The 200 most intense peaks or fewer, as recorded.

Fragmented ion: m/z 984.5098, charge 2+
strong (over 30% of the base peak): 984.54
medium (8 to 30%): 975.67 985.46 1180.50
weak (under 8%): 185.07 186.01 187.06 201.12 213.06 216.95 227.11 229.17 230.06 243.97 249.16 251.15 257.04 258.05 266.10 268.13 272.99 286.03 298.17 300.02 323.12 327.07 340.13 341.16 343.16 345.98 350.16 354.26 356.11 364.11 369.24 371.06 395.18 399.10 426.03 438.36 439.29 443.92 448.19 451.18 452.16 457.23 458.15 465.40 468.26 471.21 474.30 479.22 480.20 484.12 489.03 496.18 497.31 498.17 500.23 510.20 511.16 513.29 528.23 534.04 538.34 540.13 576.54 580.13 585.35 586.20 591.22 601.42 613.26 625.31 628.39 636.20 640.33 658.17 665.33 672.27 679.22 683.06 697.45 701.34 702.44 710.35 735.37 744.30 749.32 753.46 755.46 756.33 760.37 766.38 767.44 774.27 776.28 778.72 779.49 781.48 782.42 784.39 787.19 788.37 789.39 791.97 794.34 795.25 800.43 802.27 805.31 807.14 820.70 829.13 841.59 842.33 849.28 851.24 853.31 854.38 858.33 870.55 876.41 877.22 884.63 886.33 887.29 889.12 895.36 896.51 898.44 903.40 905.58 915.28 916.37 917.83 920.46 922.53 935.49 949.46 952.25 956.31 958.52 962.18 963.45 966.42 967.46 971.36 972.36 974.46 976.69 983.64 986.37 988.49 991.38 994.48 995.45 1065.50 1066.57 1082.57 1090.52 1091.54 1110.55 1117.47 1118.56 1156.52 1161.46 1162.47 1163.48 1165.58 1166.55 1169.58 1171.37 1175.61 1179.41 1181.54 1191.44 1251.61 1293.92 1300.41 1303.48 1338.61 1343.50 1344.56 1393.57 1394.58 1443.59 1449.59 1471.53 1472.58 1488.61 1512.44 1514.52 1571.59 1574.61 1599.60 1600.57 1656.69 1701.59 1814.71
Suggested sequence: R(+10.01)VEAAQETVADYQQTIK(+8.01) - 0.99
Modifications: a heavy SILAC label on R1 and a heavy SILAC label on K17; Calculated mass: 1967.0079 Da; Backbone bonds with an ion: 12 of 16; From protein: Dynactin subunit 1 (DCTN1, Q14203); Position in protein: 502-518; Protein's organism: Homo sapiens
Marked peaks: precursor-H2O^2+ = 975.67; b11 = 1180.50; b11 13C = 1181.54; a9 = 966.42; y6 = 788.37; b10 = 1065.50; y2 = 268.13; y3 = 369.24; b9 = 994.48; b7 = 794.34; b8 = 895.36; y4 = 497.31; b12 13C = 1344.56; b12 = 1343.50; y6 13C = 789.39; b9 13C = 995.45; b3 = 395.18; y5 = 625.31; b11-H2O = 1162.47; y4-NH3 = 480.20; y8 = 974.46; y7 = 903.40; b10 13C = 1066.57; y2-NH3 = 251.15; b8 13C = 896.51; b7 13C = 795.25; b6 = 665.33; b2-NH3 = 249.16; b4-H2O = 448.19; b7-H2O = 776.28; a7 = 766.38; b2 = 266.10

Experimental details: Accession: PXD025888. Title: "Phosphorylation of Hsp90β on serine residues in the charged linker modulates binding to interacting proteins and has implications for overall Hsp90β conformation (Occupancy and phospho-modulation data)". This one is from Homo sapiens. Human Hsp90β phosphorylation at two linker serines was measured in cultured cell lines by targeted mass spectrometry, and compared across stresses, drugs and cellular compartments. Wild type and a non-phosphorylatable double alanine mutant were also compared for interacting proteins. Run on Orbitrap Fusion. The fragment scans are low resolution (about ±0.5 m/z).